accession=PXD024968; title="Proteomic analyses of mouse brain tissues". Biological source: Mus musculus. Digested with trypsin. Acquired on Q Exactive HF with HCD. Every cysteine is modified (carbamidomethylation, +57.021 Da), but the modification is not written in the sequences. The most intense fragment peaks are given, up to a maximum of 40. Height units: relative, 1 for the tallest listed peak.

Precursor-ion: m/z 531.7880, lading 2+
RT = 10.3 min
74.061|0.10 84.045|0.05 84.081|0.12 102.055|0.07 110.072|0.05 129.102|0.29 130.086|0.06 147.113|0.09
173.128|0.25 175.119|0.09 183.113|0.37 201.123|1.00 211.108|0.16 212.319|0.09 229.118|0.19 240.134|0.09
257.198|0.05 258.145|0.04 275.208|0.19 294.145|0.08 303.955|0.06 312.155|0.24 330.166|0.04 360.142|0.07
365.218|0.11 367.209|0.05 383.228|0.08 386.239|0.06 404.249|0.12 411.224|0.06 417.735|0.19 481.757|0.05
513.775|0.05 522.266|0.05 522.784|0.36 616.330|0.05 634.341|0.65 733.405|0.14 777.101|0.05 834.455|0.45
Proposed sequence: EVTVTEEKK (99%)
PTMs: none
Molecular formula: C45H79N11O18
Mass error: +0.9 ppm
Intensity explained: 77%
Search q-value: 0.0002
Taxon: Mus musculus
Assigned peaks:
m/z 201.123: a2
m/z 634.341: y5
m/z 834.455: y7
m/z 522.784: prec-H2O(2+)
m/z 129.102: y1-H2O
m/z 312.155: b3-H2O
m/z 275.208: y2
m/z 229.118: b2
m/z 417.735: y7(2+)
m/z 211.108: b2-H2O
m/z 733.405: y6
m/z 404.249: y3
m/z 84.081: immonium K-NH3
m/z 74.061: immonium T
m/z 147.113: y1
m/z 102.055: a1
m/z 360.142: internal-TEE
m/z 411.224: b4-H2O
m/z 130.086: y1-NH3
m/z 386.239: y3-H2O
m/z 367.209: y6(2+)
m/z 257.198: y2-H2O
m/z 84.045: immonium E-H2O
m/z 616.330: y5-H2O
m/z 258.145: y4-H2O(2+)
m/z 330.166: b3